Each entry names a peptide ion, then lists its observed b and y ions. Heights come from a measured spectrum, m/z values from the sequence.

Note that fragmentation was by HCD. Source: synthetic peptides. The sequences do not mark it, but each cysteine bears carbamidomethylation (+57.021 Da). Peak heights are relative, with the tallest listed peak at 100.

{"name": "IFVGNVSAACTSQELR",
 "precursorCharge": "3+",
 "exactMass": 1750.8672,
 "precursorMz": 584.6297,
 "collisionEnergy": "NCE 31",
 "ions": [[175.119,46,"y1"],[261.160,71,"b2"],[288.203,35,"y2"],[360.228,6,"b3"],[367.196,4,"y6++"],[417.246,35,"y3"],[417.250,35,"b4"],[447.211,7,"y7++"],[531.293,13,"b5"],[545.304,37,"y4"],[630.361,4,"b6"],[632.336,87,"y5"],[696.830,1,"y13++"],[717.393,8,"b7"],[733.384,100,"y6"],[788.430,10,"b8"],[859.467,12,"b9"],[893.415,69,"y7"],[964.452,31,"y8"],[1019.498,1,"b10"],[1035.489,21,"y9"],[1122.521,27,"y10"],[1221.589,1,"y11"],[1392.654,1,"y13"]]}

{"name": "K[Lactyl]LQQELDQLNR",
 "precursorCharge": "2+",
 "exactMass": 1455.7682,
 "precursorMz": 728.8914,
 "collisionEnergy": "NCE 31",
 "ions": [[175.119,100,"y1"],[289.162,30,"y2"],[314.207,91,"b2"],[323.169,8,"y5++"],[402.246,23,"y3"],[442.266,61,"b3"],[508.262,1,"y8++"],[530.305,49,"y4"],[570.325,7,"b4"],[572.291,13,"y9++"],[584.814,1,"b9++"],[645.331,52,"y5"],[699.367,11,"b5"],[758.416,38,"y6"],[887.458,56,"y7"],[1015.517,66,"y8"],[1143.575,83,"y9"],[1256.659,11,"y10"]]}

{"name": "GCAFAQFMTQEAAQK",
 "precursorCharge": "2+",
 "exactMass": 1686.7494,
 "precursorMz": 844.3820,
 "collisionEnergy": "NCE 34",
 "ions": [[147.113,78,"y1"],[218.059,56,"b2"],[275.171,40,"y2"],[289.096,100,"b3"],[346.208,38,"y3"],[417.246,46,"y4"],[546.288,22,"y5"],[674.347,25,"y6"],[775.394,32,"y7"],[906.435,55,"y8"],[1053.503,78,"y9"],[1181.562,31,"y10"],[1252.599,52,"y11"],[1399.667,29,"y12"],[1470.705,22,"y13"]]}

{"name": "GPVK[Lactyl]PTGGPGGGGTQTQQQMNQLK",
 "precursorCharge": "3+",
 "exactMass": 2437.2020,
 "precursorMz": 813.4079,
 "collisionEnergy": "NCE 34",
 "ions": [[147.113,35,"y1"],[155.081,33,"b2"],[254.150,30,"b3"],[260.197,29,"y2"],[355.198,8,"b7++"],[388.255,14,"y3"],[454.266,100,"b4"],[502.298,47,"y4"],[551.319,4,"b5"],[633.339,38,"y5"],[652.366,7,"b6"],[709.388,9,"b7"],[761.397,32,"y6"],[766.409,32,"b8"],[836.907,7,"y16++"],[889.456,44,"y7"],[920.484,7,"b10"],[992.979,6,"y20++"],[1017.515,31,"y8"],[1034.526,5,"b12"],[1091.548,11,"b13"],[1118.562,48,"y9"],[1192.596,11,"b14"],[1246.621,10,"y10"],[1320.654,6,"b15"],[1404.690,6,"y12"]]}

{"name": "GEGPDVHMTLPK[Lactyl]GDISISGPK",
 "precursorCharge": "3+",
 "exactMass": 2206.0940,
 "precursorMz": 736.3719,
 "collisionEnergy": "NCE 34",
 "ions": [[147.113,13,"y1"],[187.071,12,"b2"],[244.093,4,"b3"],[244.166,11,"y2"],[301.187,15,"y3"],[388.219,24,"y4"],[437.237,2,"y9++"],[501.303,4,"y5"],[519.240,2,"b10++"],[537.295,5,"y10++"],[585.822,100,"y11++"],[588.335,29,"y6"],[642.364,3,"y12++"],[692.300,9,"b7"],[701.419,19,"y7"],[816.446,14,"y8"],[823.340,6,"b8"],[826.937,3,"y15++"],[873.468,96,"y9"],[924.388,21,"b9"],[1011.022,3,"y19++"],[1037.472,38,"b10"],[1073.584,28,"y10"],[1134.525,2,"b11"],[1170.636,60,"y11"],[1384.768,6,"y13"],[1515.809,3,"y14"]]}

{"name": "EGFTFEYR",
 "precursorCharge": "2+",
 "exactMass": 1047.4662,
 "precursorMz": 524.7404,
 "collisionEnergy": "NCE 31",
 "ions": [[175.119,30,"y1"],[187.071,26,"b2"],[307.650,5,"y4++"],[334.140,4,"b3"],[338.182,74,"y2"],[358.174,3,"y5++"],[431.708,1,"y6++"],[435.187,2,"b4"],[460.219,1,"y7++"],[467.225,69,"y3"],[582.256,1,"b5"],[614.293,100,"y4"],[715.341,84,"y5"],[862.409,17,"y6"],[919.431,10,"y7"]]}

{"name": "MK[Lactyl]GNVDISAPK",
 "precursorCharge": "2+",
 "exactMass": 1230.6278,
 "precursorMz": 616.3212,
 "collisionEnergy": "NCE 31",
 "ions": [[147.113,22,"y1"],[244.166,52,"y2"],[315.203,17,"y3"],[332.164,42,"b2"],[365.211,1,"y7++"],[389.185,11,"b3"],[402.235,19,"y4"],[415.707,1,"b7++"],[422.232,5,"y8++"],[459.223,1,"b8++"],[503.228,4,"b4"],[515.319,14,"y5"],[550.801,19,"y10++"],[602.297,4,"b5"],[630.346,18,"y6"],[717.324,4,"b6"],[729.414,14,"y7"],[843.457,10,"y8"],[900.479,100,"y9"],[1100.595,12,"y10"]]}

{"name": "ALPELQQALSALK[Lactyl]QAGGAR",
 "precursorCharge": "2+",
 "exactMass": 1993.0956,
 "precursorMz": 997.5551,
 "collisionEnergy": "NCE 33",
 "ions": [[175.119,87,"y1"],[185.128,26,"b2"],[282.181,45,"b3"],[360.199,20,"y4"],[431.236,18,"y5"],[559.295,34,"y6"],[759.411,29,"y7"],[780.425,19,"b7"],[872.495,23,"y8"],[943.532,34,"y9"],[1030.564,100,"y10"],[1143.648,68,"y11"],[1214.685,75,"y12"],[1342.744,76,"y13"],[1470.802,54,"y14"]]}

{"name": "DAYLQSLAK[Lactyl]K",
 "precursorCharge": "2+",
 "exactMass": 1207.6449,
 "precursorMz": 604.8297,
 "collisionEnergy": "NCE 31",
 "ions": [[147.113,85,"y1"],[187.071,29,"b2"],[347.229,35,"y2"],[350.135,100,"b3"],[418.266,44,"y3"],[531.350,11,"y4"],[618.382,91,"y5"],[746.441,70,"y6"],[859.525,52,"y7"],[862.430,7,"b8"],[1022.588,23,"y8"]]}

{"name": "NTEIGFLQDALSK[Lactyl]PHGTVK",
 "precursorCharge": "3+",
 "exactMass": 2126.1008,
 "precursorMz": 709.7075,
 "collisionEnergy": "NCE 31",
 "ions": [[147.113,17,"y1"],[216.098,100,"b2"],[246.181,5,"y2"],[319.685,5,"y6++"],[345.140,38,"b3"],[347.229,3,"y3"],[404.250,18,"y4"],[419.743,5,"y7++"],[458.225,4,"b4"],[463.259,6,"y8++"],[515.246,8,"b5"],[541.309,16,"y5"],[555.319,1,"y10++"],[612.833,10,"y11++"],[638.362,77,"y6"],[662.314,6,"b6"],[676.862,9,"y12++"],[733.404,14,"y13++"],[745.380,3,"b13++"],[775.398,4,"b7"],[806.938,5,"y14++"],[835.449,18,"y15++"],[838.478,19,"y7"],[862.436,2,"b15++"],[891.991,12,"y16++"],[903.457,2,"b8"],[925.510,54,"y8"],[956.512,4,"y17++"],[1018.484,1,"b9"],[1038.594,24,"y9"],[1089.521,2,"b10"],[1109.631,18,"y10"],[1224.658,24,"y11"],[1289.637,1,"b12"],[1352.717,9,"y12"],[1465.801,5,"y13"]]}